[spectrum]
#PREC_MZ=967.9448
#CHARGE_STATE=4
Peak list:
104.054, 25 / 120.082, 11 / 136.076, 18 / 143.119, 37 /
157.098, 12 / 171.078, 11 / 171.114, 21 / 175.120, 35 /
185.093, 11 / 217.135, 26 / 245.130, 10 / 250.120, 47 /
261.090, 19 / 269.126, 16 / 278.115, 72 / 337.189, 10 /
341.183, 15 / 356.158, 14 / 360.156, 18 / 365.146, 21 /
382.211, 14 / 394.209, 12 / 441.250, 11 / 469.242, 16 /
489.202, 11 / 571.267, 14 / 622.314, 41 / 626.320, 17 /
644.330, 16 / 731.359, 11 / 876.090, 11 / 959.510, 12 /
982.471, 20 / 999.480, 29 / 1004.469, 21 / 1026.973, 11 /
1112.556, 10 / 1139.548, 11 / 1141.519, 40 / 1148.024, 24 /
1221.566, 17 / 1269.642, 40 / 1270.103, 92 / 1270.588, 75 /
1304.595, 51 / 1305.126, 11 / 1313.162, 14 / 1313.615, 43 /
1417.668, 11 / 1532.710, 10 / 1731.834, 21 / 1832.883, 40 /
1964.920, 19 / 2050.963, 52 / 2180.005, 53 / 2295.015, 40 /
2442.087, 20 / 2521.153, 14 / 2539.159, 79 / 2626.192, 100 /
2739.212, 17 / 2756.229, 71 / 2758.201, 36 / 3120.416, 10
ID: GLSTADVSPNGIMSPFDESMTSLNLYHN(-nh3)GIDFYHR
Probability correct: 70%
Next best: something unlisted - 30%
Assigned peaks: 175.12 -> y1; 622.31 -> y4; 1004.47 -> y8; 1141.52 -> y9; 571.27 -> y9++; 1304.60 -> y10; 1417.67 -> y11; 1731.83 -> y14; 1832.88 -> y15; 982.47 -> y16++; 2050.96 -> y17; 2180.01 -> y18; 2295.02 -> y19; 1148.02 -> y19++; 2442.09 -> y20; 1221.57 -> y20++; 2539.16 -> y21; 2626.19 -> y22; 171.11 -> b2; 644.33 -> b7; 731.36 -> b8; 999.48 -> b11; 1112.56 -> b12; 2521.15 -> y21-H2O; 2739.21 -> y23-H2O; 3120.42 -> y27-H2O; 341.18 -> b4-H2O; 626.32 -> b7-H2O; 1313.62 -> b14-NH3; 143.12 -> a2; 157.10 -> internal-SP-CO; 185.09 -> internal-SP; 217.14 -> internal-PF-CO; 245.13 -> internal-PF; 269.13 -> internal-PNG; 356.16 -> internal-SPNG; 360.16 -> internal-PFD; 382.21 -> internal-PNGI; 489.20 -> internal-PFDE; 104.05 -> M immonium; 120.08 -> F immonium; 136.08 -> Y immonium

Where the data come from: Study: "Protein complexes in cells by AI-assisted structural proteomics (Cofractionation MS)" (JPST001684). Organism(s): Bacillus subtilis subsp. subtilis str. 168. Conditions of this sample: strain: 168. Peptides were produced with trypsin as the protease. The spectra were recorded on Q Exactive.